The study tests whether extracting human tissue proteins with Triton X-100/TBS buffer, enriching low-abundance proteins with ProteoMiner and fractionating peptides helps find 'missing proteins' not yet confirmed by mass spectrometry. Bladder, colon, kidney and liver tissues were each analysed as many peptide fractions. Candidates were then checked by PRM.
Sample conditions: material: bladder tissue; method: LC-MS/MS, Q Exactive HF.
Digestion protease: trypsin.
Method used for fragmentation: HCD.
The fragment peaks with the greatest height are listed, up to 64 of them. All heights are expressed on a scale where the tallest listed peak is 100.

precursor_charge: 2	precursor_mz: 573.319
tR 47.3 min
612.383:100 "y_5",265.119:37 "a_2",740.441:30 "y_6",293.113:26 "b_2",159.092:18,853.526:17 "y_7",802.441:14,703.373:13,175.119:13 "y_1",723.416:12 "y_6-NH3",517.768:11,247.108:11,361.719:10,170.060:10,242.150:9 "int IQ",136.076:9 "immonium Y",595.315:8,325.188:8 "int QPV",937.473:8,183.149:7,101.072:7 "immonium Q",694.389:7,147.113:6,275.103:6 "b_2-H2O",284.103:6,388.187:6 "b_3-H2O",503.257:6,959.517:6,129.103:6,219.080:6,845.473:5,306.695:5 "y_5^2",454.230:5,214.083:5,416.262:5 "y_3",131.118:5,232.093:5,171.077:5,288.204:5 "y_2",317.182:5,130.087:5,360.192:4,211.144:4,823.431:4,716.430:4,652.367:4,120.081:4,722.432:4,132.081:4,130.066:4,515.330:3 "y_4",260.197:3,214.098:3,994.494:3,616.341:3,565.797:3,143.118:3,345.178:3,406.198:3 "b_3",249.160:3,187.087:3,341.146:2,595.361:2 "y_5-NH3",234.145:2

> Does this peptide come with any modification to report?
No, nothing to report.

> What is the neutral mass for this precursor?
That works out to 1144.623 Da: (m/z − 1.00728) × 2.

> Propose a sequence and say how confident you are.
EYIQPVQLR
How sure: 99%

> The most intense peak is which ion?
The m/z 612.383 peak is y_5, meaning the last 5 residues (PVQLR), charge 1+.

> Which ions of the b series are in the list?
b2 and b3.

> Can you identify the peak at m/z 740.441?
m/z: 740.441 | Ion: y_6 | Description: the last 6 residues (QPVQLR), charge 1+

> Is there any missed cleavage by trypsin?
No missed cleavages.